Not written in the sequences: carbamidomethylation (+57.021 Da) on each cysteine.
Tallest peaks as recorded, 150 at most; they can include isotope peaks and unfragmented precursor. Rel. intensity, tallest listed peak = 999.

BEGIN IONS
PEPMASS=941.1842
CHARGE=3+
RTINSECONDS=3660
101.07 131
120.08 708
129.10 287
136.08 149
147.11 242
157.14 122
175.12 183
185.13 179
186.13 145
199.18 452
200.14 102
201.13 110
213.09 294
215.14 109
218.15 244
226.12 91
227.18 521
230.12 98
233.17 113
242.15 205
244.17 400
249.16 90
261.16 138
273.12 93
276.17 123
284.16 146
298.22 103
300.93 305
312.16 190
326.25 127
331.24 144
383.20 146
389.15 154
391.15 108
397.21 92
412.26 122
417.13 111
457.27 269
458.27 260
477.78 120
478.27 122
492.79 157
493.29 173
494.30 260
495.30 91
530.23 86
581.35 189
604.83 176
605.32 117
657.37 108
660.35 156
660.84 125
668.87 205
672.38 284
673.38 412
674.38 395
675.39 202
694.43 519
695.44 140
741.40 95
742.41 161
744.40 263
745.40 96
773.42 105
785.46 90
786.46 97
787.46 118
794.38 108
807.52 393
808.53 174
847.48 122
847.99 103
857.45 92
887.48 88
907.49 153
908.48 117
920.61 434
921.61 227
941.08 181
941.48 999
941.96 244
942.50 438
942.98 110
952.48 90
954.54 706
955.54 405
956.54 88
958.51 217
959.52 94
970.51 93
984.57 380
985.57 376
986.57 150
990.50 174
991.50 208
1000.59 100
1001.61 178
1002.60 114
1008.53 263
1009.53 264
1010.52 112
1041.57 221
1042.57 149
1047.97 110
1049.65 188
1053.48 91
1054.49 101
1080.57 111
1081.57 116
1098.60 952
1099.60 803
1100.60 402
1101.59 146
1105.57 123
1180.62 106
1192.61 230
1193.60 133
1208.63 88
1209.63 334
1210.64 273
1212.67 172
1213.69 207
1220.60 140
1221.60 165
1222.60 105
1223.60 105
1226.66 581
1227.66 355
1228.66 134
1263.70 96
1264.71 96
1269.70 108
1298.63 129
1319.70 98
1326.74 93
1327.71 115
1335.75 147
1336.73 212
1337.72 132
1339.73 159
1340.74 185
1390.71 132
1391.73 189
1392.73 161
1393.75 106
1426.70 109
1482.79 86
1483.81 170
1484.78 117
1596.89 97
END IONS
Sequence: KAQGPVILIENGDFIQGSPLSYYIAK (fairly high)
Modified residues: none
Elemental formula: C131H205N31O38
Theoretical neutral mass: 2820.5062 Da
Precursor error: +8.7 ppm
Share of listed intensity explained: 38%
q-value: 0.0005
Protein match: Bifunctional metallophosphatase/5'-nucleotidase (RAK27_07115, A0AAW9K0N5)
Residues: 44-69
Species: Carnobacterium maltaromaticum
Measured neutral mass: 2820.531 Da
Order not shown by the fragments: K1-A2, Q3-V6, N11-D13, F14-I15, P19-L20
Peaks accounted for: imm Q (101.07), imm F (120.08), y1-H2O (129.10), imm Y (136.08), y1 (147.11), b2 (200.14), y2-NH3 (201.13), y2 (218.15), internal QGS (273.12), internal VIL (326.25), y3 (331.24), y8 2+ (477.78), y8 2+ isotope (478.27), y4 (494.30), y4 isotope (495.30), b6 (581.35), y11-H2O 2+ (604.83), y5 (657.37), b7 (694.43), b7 isotope (695.44), y6 (744.40), y6 isotope (745.40), b8 (807.52), b9 (920.61), b9 isotope (921.61), y17-NH3 2+ (942.98), y8 (954.54), y8 isotope (955.54), y9 (1041.57), y9 isotope (1042.57), b10 (1049.65), y10-NH3 (1081.57), y10 (1098.60), y10 isotope (1099.60), y10 2nd isotope (1100.60), y10 3rd isotope (1101.59), y11-NH3 (1209.63), y11-NH3 isotope (1210.64), y11 (1226.66), y11 isotope (1227.66), y11 2nd isotope (1228.66), b13 (1335.75)

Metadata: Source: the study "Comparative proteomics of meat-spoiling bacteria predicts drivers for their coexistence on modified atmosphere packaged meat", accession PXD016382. Sample details: material: bacterial cells; medium: meat simulation medium; time: exponential growth phase. For digestion, trypsin was used. Which instrument and fragmentation? Q Exactive HF-X and HCD.